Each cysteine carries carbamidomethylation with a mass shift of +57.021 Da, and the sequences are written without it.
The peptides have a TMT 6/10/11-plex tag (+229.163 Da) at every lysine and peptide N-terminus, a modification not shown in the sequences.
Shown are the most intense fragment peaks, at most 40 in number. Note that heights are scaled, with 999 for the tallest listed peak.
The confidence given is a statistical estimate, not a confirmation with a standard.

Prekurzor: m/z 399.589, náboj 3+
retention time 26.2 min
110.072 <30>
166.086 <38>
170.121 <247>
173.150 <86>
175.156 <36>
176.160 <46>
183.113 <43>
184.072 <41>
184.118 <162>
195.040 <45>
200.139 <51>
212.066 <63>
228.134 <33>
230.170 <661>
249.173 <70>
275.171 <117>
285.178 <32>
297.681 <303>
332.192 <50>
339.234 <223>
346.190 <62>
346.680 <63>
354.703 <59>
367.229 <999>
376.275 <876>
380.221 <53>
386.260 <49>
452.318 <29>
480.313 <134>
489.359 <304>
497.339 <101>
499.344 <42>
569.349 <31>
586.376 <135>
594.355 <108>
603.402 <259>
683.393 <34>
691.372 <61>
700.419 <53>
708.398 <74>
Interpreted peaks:
ion	m/z
y_1 +K	376.28
y_2 +I	489.36
y_4 +GG	603.40
b_1 +H	367.23
b_1 2+	184.12
b_2 +L	480.31
b_3 +N	594.36
b_3 2+	297.68
b_5 +GG	708.40
b_5 2+	354.70
y_4-NH3	586.38
y_5-NH3	700.42
b_5-NH3	691.37
b_5-NH3 2+	346.19
a_1	339.23
a_2	452.32
internal-LN-CO	200.14
internal-LN	228.13
imm. H	110.07
whole tag	230.17
First choice: HLNGGIK
Match confidence: 98%
Elemental formula: C48[13C]8H95N13[15N]2O13; Bonds covered: 5 of 6; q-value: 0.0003; Protein match: Tetratricopeptide repeat domain 39D (Ttc39d, D4A7N7); Species: Rattus norvegicus; Order not fixed by the main ion series: none

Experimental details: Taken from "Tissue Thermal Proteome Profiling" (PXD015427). Derived from Rattus norvegicus. Peptides were produced with trypsin as the protease. These are HCD spectra acquired on Q Exactive.